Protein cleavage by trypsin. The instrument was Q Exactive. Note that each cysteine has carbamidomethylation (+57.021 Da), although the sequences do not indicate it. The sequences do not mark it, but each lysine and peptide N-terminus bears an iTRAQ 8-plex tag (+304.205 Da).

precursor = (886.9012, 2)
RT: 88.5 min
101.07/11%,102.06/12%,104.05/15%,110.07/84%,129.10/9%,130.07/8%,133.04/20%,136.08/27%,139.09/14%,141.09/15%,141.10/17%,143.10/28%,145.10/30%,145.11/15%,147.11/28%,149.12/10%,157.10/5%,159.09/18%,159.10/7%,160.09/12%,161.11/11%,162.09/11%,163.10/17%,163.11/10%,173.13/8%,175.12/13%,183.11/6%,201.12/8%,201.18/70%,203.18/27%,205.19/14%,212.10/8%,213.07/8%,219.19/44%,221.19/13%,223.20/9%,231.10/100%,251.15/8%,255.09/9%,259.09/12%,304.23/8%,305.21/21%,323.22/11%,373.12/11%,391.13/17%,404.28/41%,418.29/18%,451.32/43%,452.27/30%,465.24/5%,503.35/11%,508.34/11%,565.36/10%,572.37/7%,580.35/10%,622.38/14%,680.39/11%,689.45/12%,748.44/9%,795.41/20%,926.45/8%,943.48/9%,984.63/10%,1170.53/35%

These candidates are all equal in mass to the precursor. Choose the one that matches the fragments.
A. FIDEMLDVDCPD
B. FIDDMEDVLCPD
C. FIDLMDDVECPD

FIDDMEDVLCPD, listed as B. Looking at matched b and y ions, we get 5 for A, 8 for B and 5 for C.

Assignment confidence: 0.99
Explained peaks: 231.10 = y2+, 391.13 = y3+, 452.27 = b1+, 565.36 = b2+, 680.39 = b3+, 795.41 = b4+, 926.45 = b5+, 1170.53 = b7+, 373.12 = y3-H2O+, 102.06 = immonium E, 104.05 = immonium M, 133.04 = immonium C(cam), 305.21 = tag ion